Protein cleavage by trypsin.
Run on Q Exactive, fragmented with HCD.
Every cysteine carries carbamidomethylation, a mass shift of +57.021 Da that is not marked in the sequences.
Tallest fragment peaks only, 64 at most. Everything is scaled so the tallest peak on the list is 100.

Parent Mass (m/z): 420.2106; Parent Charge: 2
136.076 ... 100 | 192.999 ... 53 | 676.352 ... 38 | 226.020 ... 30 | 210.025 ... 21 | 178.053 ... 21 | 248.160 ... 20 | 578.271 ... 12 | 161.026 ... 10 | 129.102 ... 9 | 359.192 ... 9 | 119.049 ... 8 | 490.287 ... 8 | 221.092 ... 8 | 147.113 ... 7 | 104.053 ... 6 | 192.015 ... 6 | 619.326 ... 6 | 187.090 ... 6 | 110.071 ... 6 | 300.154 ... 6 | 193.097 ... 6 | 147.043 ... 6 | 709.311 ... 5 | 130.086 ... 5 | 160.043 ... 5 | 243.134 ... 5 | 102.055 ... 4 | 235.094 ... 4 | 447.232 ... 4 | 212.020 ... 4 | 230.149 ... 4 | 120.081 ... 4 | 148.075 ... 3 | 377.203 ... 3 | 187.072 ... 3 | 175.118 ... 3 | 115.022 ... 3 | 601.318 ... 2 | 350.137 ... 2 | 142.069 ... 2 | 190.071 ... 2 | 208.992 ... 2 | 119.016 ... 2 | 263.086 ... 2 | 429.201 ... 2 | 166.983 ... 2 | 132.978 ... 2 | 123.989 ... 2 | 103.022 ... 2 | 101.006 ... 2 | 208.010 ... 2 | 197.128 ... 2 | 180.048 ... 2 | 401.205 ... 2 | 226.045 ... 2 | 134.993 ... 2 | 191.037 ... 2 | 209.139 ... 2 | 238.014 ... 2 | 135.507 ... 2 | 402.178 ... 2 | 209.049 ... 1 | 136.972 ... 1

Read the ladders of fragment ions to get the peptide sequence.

Given a precursor m/z of 420.2106 and a charge of 2+, the neutral mass equals 838.407 Da.

From a start of water plus a proton (19.018), the y ions read from the C-terminal end:
y1 147.113: +128.095 = K
y2 248.160: +101.047 = T
y3 377.203: +129.043 = E
y4 490.287: +113.084 = L/I
y5 619.326: +129.039 = E
y6 676.352: +57.026 = G
MH+ exceeds the last y ion by 163.06, corresponding to Y

b ladder (N-terminus first), start = proton (1.007):
b2 221.092: +220.085 = a mass that would fit G + Y
b3 350.137: +129.045 = E

Result: YGELETK, 838.407 Da (calculated). The steps do not tell L from I, so the letters chosen there are not shown by the ladders.

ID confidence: very high, 99%
Annotated peaks: y1 147.113, y2 248.160, y3 377.203, y4 490.287, y5 619.326, y6 676.352, b2 221.092, b3 350.137, y1-H2O 129.102, y1-NH3 130.086, y2-H2O 230.149, y3-H2O 359.192, y5-H2O 601.318, a2 193.097, int(GE) 187.072, int(EL) 243.134, int(GEL) 300.154, E immonium 102.055, Y immonium 136.076